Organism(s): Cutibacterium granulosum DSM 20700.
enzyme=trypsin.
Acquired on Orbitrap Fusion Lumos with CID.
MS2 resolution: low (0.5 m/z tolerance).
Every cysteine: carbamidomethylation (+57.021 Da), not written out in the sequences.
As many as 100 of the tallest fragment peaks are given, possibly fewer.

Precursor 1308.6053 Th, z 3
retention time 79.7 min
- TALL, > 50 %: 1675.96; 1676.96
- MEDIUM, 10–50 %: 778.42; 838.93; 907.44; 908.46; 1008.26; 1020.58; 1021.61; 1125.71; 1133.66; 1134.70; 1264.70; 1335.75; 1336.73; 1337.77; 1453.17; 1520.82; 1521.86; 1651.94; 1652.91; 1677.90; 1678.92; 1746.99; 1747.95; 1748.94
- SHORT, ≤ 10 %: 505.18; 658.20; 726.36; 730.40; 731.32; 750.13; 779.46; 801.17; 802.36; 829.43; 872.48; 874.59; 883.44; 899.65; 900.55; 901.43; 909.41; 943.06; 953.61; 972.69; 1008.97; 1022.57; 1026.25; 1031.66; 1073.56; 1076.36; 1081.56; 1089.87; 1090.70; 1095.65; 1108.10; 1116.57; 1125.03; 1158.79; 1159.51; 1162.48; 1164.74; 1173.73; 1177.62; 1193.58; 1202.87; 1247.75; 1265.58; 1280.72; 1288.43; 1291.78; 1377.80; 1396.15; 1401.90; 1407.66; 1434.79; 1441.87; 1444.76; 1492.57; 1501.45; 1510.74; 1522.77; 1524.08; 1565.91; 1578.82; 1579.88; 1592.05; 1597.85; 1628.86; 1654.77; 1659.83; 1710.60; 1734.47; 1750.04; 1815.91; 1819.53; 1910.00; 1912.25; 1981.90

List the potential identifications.
RGSGEGADAVNYETIMYEAYAPGSVAMLIECLTDNR, probability 99%

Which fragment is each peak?
730.40: b8 | 731.32: b8 13C | 778.42: y6 | 779.46: y6 13C | 872.48: a10 | 883.44: b10-17 | 900.55: b10 | 901.43: b10 13C | 907.44: y7 | 972.69: b18^2 | 1008.26: b19^2 | 1020.58: y8 | 1125.03: b21^2 | 1133.66: y9 | 1173.73: b22^2 | 1177.62: b12 | 1264.70: y10 | 1265.58: y10 13C | 1335.75: y11 | 1336.73: y11 13C | 1396.15: b27^2 | 1407.66: b14 | 1434.79: y12 | 1520.82: b15 | 1521.86: y13 | 1522.77: y13 13C | 1578.82: y14 | 1579.88: y14 13C | 1597.85: y28^2 | 1651.94: b16 | 1652.91: b16 13C | 1675.96: y15 | 1676.96: y15 13C | 1746.99: y16 | 1747.95: y16 13C | 1910.00: y17

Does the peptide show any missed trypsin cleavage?
1, namely after R1.